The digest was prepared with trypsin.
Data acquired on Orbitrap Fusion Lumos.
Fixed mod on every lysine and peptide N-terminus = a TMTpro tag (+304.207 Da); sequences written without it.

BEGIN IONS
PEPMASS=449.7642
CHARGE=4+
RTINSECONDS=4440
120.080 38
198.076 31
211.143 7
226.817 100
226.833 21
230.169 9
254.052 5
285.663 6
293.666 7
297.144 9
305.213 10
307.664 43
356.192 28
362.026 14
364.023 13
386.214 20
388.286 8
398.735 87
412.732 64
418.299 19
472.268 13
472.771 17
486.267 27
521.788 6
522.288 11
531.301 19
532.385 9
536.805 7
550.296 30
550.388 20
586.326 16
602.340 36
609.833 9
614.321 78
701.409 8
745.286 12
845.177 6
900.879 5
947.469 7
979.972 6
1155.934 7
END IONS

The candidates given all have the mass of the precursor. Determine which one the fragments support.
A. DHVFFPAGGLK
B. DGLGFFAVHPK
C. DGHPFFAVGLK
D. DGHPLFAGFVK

Option D: DGHPLFAGFVK.

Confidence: 0.99
Peaks accounted for: immonium F = 120.080; intact tag = 305.213; b3²⁺ = 307.664; b4²⁺ = 356.192; b5²⁺ = 412.732; b6²⁺ = 486.267; b7²⁺ = 521.788; b8²⁺ = 550.296; y2 = 550.388; a3 = 586.326; b3 = 614.321